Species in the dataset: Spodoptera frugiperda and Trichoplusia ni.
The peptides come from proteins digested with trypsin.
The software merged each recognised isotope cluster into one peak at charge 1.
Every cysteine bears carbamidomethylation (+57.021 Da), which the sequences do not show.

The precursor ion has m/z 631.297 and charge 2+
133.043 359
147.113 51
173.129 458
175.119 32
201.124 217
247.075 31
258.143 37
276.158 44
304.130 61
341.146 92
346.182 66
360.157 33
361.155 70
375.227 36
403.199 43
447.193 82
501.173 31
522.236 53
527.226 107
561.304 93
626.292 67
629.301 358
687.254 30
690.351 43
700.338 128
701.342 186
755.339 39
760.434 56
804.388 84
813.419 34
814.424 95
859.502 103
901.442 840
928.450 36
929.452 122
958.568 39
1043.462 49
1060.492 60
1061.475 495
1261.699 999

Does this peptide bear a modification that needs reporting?
No reportable modification.

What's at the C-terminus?
Residue: lysine (K).

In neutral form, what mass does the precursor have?
Taking the proton mass 1.00728 off the m/z and then multiplying by 2 gives 1260.579 Da.

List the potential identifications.
SLCPNEWVEK - 0.99

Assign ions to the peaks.
133.043 -> imm(C(cam)) | 147.113 -> y1 | 173.129 -> a2 | 201.124 -> b2 | 258.143 -> y2-H2O | 276.158 -> y2 | 341.146 -> int(PNE) | 361.155 -> b3 | 375.227 -> y3 | 522.236 -> y8-H2O++ | 527.226 -> int(PNEW) | 561.304 -> y4 | 626.292 -> int(PNEWV) | 690.351 -> y5 | 755.339 -> int(PNEWVE) | 804.388 -> y6 | 901.442 -> y7 | 1043.462 -> y8-H2O | 1061.475 -> y8